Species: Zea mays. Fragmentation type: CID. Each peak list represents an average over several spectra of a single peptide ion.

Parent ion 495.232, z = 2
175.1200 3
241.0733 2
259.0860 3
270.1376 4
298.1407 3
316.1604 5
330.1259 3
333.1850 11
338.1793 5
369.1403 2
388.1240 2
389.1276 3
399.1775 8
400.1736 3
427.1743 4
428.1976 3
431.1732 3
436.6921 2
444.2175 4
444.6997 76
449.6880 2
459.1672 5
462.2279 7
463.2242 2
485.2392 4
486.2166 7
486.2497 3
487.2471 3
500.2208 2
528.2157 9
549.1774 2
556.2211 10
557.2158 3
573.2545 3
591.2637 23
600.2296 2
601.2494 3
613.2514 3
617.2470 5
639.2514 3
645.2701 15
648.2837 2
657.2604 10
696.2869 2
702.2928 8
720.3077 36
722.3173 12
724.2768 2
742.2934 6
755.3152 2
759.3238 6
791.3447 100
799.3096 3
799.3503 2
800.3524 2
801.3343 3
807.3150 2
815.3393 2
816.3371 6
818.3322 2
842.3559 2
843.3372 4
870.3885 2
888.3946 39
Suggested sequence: TPAEEEWK
Confidence: 0.99
PTMs: none | Formula: C44H64N10O16 | Monoisotopic mass: 988.4502 Da | Bonds covered: 7 of 7 | Order not fixed by the main ion series: none
Marked peaks: internal-EE-H2O (241.07), internal-EE (259.09), b3 (270.14), y2-NH3 (316.16), internal-AEE (330.13), y2 (333.19), internal-EEE (388.12), b4 (399.18), b4 isotope (400.17), internal-PAEE (427.17), y3-H2O (444.22), y7^2 (444.70), internal-AEEE (459.17), y3 (462.23), y3 isotope (463.22), p-H2O^2 (486.22), a5 (500.22), b5 (528.22), internal-PAEEE (556.22), internal-PAEEE isotope (557.22), y4-H2O (573.25), y4 (591.26), b6-H2O (639.25), b6 (657.26), y5-H2O (702.29), y5 (720.31), internal-PAEEEW (742.29), y6 (791.34), a7 (815.34), b7 (843.34), y7-H2O (870.39), y7 (888.39)